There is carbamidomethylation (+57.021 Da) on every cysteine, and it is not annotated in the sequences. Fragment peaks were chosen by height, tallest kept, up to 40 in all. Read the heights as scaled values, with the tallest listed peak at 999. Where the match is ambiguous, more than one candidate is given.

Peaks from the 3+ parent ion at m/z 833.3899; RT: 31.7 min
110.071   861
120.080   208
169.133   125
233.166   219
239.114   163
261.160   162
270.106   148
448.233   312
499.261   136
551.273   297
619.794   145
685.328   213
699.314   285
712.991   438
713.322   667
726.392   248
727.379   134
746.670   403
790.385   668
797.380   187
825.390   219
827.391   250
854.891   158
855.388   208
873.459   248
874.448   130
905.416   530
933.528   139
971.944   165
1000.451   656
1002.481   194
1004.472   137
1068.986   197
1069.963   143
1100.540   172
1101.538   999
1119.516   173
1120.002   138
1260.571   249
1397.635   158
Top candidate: FLTHGESSAGLCHPVDGIGDICR 99%
Elemental formula: C105H164N32O35S2
Monoisotopic mass: 2497.1478 Da
Precursor error: +0.0 ppm
Explained intensity: 83%
Bond coverage: 12 of 22
Observed mass: 2497.148 Da
Peak annotations: y10 1101.538 | imm. H 110.071 | y7 790.385 | y20^3 iso1 713.322 | y19^2 1000.451 | y8 905.416 | y20^3 712.991 | y21^3 746.670 | y3 448.233 | y10^2 551.273 | b13^2 699.314 | parent-H2O^3 827.391 | b12 1260.571 | a2 233.166 | b6 685.328 | imm. F 120.080 | y16-NH3^2 855.388 | y20^2 1068.986 | b15^2 797.380 | y21^2 1119.516 | b11 1100.540 | y18^2 971.944 | int TH 239.114 | b2 261.160 | b16^2 854.891 | b13 1397.635 | y11^2 619.794 | y9 1004.472 | b4 499.261

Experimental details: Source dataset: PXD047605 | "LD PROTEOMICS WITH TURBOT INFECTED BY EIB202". The sample originates from Scophthalmus maximus. The sample: material: liver lipid droplets; time: 48 hours post-injection; treatment: PBS injection (control). Proteolytic enzyme: trypsin. MS2 spectra: HCD, acquired on Q Exactive HF.